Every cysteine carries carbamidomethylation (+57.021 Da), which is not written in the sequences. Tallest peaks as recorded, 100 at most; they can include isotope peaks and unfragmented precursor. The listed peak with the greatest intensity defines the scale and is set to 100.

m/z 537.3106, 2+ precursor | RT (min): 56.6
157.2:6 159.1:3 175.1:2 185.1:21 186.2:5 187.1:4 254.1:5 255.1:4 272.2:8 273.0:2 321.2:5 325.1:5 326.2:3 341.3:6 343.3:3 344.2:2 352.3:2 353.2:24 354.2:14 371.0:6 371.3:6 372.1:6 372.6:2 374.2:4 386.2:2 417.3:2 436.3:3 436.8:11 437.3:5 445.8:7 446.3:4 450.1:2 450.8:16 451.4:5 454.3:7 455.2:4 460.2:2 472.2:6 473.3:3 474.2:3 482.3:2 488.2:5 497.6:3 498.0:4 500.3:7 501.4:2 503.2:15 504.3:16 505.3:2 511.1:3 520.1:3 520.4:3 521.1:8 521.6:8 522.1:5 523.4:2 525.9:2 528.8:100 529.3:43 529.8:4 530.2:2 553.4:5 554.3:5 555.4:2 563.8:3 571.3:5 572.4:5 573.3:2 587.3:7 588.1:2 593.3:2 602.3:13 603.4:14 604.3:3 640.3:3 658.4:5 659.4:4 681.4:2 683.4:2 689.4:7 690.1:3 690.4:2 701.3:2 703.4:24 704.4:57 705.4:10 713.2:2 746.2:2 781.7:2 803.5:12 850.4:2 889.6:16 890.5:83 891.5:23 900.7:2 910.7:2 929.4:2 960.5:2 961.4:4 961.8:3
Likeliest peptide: IASVTVENLK 99%
Elemental formula: C47H84N12O16; Mass error: -5.7 ppm; Intensity explained: 38%; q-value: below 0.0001; Protein's organism: Prymnesium parvum; Residues the ladder does not order: N8-K10
Ions assigned: 528.8 = precursor-H2O(2+); 529.3 = precursor-NH3(2+); 703.4 = y(6); 353.2 = b(4)-H2O; 185.1 = b(2); 889.6 = y(8); 503.2 = y(4); 602.3 = y(5); 272.2 = b(3); 454.3 = b(5)-H2O; 157.2 = a(2); 371.3 = b(4); 472.2 = b(5); 254.1 = b(3)-H2O; 571.3 = b(6); 553.4 = b(6)-H2O; 374.2 = y(3); 960.5 = y(9)

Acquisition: The sample was sourced from Prymnesium parvum. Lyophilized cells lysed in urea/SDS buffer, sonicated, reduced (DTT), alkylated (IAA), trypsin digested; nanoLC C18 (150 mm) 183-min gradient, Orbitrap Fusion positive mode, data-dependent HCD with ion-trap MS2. Recorded for this sample: strain: 12B1; material: lyophilized cell pellet; extract: tryptic peptides (urea/SDS lysate). Digestion was done with trypsin. Precursors were fragmented using CID; instrument: Orbitrap Fusion. Low-resolution MS/MS; allow 0.5 m/z on fragment masses.